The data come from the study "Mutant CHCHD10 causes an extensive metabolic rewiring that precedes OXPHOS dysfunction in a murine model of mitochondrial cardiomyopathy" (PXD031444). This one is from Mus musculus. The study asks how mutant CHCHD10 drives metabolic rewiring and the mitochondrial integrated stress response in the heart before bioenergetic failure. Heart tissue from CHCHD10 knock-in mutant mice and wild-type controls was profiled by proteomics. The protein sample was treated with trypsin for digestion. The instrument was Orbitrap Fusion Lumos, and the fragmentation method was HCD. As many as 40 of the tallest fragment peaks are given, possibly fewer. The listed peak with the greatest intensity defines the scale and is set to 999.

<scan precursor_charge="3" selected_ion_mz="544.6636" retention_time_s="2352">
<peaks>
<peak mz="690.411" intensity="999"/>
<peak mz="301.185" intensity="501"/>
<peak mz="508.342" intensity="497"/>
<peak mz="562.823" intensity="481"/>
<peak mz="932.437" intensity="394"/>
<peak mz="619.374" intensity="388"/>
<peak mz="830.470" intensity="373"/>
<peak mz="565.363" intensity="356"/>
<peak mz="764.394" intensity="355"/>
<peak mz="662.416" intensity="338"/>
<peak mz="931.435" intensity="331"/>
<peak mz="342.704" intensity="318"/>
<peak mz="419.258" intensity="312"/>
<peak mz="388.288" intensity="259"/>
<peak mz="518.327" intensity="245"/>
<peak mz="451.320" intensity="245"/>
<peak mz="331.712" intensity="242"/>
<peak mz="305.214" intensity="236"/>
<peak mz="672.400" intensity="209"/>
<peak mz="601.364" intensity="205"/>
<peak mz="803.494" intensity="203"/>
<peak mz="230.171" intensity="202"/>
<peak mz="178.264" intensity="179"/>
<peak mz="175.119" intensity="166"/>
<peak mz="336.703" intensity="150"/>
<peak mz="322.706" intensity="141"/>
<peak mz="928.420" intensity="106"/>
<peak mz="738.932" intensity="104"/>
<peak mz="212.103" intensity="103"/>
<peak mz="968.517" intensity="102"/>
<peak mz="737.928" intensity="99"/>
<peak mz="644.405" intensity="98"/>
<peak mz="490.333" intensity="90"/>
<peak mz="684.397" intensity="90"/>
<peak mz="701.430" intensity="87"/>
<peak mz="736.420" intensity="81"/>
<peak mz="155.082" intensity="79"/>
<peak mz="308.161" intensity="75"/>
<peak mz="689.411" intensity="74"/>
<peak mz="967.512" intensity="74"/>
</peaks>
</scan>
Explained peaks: no ion series assigned
Suggested sequence: no confident match
Neutral mass: 1630.969 Da